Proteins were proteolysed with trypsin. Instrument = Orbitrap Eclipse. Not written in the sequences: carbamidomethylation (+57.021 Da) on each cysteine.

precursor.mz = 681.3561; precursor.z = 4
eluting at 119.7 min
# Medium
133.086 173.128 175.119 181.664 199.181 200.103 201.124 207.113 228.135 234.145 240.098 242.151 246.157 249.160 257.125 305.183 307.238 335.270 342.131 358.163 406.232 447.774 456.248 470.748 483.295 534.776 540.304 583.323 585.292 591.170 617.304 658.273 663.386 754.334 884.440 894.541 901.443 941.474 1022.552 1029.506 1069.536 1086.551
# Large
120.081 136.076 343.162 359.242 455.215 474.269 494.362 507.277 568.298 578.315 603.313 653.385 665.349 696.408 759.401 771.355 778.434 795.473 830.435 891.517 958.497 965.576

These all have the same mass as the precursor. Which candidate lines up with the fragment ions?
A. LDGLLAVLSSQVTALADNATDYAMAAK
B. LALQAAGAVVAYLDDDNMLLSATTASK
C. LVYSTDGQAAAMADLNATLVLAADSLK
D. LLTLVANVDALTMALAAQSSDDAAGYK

Select B (LALQAAGAVVAYLDDDNMLLSATTASK).

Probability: 0.99
Fragment ions: immonium Y (136.076); AAG internal (200.103); GAV internal (228.135); y2 (234.145); y3 (305.183); y4 (406.232); y5 (507.277); y6 (578.315); y12-18^2 (617.304); y7 (665.349); b8 (696.408); y8 (778.434); b9 (795.473); y9 (891.517); b10 (894.541); b11 (965.576); y10 (1022.552); y21-17^2 (1069.536)